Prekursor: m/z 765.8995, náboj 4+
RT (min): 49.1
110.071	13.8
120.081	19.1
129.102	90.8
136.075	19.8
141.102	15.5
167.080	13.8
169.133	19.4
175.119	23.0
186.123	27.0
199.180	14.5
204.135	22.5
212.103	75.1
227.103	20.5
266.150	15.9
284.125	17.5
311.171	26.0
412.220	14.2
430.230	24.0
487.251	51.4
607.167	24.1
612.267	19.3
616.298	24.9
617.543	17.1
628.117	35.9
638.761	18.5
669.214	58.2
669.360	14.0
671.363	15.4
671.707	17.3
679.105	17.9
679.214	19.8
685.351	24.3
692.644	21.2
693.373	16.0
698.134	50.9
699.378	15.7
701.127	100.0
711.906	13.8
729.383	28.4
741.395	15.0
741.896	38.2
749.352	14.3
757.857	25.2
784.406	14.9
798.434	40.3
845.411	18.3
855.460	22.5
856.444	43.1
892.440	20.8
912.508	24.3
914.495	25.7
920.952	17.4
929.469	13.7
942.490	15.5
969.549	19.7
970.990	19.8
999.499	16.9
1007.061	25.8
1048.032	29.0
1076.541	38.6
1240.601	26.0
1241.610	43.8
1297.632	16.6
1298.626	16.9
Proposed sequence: VKGDVDLALPNVEGDLKGPE[+57.0215]IDIEGPEGK
Match probability: 10%
Other contenders: VKGDVDLALPNVEGDLKGPEID[+57.0215]IEGPEGK (10%); VKGDVDLALPNVE[+57.0215]GDLKGPEIDIEGPEGK (5%); VKGDVDLALPNVEGD[+57.0215]LKGPEIDIEGPEGK (5%)
Neutral mass: 3059.569 Da
Annotation for the leading candidate: 204.135 [y2], 430.230 [y4], 487.251 [y5], 616.298 [y6], 729.383 [y7], 1240.601 [y11], 1297.632 [y12], 798.434 [b8], 129.102 [y1-H2O], 186.123 [y2-H2O], 412.220 [y4-H2O], 1298.626 [y12 iso1]

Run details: Origin (species): Mus musculus. Cleaved with trypsin. The mass spectrometer used was Orbitrap Eclipse, with HCD as the fragmentation method.